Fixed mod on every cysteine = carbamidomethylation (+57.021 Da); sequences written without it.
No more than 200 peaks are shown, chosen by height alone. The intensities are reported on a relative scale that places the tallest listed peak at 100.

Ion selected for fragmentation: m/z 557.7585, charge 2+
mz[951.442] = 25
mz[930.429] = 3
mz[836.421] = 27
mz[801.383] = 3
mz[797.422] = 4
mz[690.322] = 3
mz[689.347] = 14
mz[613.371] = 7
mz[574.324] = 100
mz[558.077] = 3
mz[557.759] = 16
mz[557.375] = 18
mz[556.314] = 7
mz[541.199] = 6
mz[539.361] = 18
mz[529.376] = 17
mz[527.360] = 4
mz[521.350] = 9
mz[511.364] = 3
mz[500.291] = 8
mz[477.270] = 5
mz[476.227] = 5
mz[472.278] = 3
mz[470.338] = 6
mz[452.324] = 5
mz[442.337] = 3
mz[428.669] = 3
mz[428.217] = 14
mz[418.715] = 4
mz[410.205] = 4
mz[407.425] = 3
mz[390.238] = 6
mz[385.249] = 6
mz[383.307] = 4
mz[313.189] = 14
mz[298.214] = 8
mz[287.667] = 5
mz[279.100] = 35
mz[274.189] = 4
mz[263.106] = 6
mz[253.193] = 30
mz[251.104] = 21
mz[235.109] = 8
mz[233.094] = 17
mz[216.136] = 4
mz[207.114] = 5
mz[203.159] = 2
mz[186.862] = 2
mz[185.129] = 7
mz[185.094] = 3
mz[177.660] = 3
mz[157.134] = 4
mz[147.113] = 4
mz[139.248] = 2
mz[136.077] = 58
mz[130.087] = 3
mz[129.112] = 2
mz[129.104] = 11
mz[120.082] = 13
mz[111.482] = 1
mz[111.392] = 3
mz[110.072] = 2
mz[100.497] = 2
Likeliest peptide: YDFDPSKDK
ID confidence: 99%
Other candidates: n/a
Elemental formula: C50H71N11O18
Calculated monoisotopic mass: 1113.4979 Da
Precursor error: +4.1 ppm
Cleavages seen: 7 of 8
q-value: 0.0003
Order not fixed by the main ion series: K7-D8
Fragment matches:
Imm-F 120.082
y1-H2O 129.104
y1-NH3 130.087
Imm-Y 136.077
y1 147.113
int PS 185.094
int SK 216.136
int DF-CO 235.109
a2 251.104
int DF 263.106
b2 279.100
y5 2+ 287.667
int PSK 313.189
y3 390.238
y7-NH3 2+ 410.205
y7 2+ 418.715
int DPSK 428.217
y8 2+ 476.227
y4 477.270
b4 541.199
precursor 2+ 557.759
y5 574.324
y6 689.347
y7 836.421
y8 951.442

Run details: Enzyme: trypsin. Spectra were acquired by HCD fragmentation; the instrument was Orbitrap Fusion Lumos.